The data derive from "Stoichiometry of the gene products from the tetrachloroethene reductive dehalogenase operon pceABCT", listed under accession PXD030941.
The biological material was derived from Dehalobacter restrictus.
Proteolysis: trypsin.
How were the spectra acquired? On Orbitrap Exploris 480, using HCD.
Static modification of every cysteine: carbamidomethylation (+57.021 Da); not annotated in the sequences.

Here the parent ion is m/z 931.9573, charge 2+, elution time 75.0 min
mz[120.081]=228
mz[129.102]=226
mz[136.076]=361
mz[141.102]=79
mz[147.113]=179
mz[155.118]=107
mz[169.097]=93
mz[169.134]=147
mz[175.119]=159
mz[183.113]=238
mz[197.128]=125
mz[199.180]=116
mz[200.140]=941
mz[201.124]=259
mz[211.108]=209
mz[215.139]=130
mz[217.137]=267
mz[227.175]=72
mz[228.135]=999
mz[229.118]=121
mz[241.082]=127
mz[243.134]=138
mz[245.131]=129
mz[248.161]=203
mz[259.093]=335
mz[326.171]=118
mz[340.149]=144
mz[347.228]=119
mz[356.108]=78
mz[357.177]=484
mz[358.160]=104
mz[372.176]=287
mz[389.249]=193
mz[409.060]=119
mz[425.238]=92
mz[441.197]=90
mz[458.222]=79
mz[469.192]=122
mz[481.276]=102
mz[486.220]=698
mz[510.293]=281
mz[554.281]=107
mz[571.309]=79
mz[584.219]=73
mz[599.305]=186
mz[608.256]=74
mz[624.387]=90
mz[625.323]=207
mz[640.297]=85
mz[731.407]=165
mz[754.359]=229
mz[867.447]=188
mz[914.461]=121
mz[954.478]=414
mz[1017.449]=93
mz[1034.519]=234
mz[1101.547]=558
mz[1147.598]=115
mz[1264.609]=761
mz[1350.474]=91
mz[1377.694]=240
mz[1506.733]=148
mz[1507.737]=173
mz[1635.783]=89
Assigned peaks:
- immonium F, 120.081
- y1-H2O, 129.102
- immonium Y, 136.076
- y1, 147.113
- internal SL-H2O, 183.113
- a2, 200.140
- internal SL, 201.124
- b2-NH3, 211.108
- internal LE-CO, 215.139
- b2, 228.135
- internal EE-H2O, 241.082
- internal LE, 243.134
- y2, 248.161
- internal EE, 259.093
- b3-NH3, 340.149
- y3, 347.228
- b3, 357.177
- internal LED, 358.160
- internal LEE, 372.176
- a4, 458.222
- b4-NH3, 469.192
- b4, 486.220
- y4, 510.293
- a5, 571.309
- b5, 599.305
- y5, 625.323
- y6, 754.359
- y7, 867.447
- y8, 954.478
- y9, 1101.547
- y10, 1264.609
- y11, 1377.694
- y12, 1506.733
- y12 13C, 1507.737
- y13, 1635.783
Peptide: NLEEIYFSLEDYVTK [99%]
Modifications: none | Precursor error: +0.8 ppm | Explained intensity: 75% | Bond coverage: 13 of 14 | Protein match: DNA repair protein RecN (recN, A0A857DGH3) | Protein's organism: Dehalobacter restrictus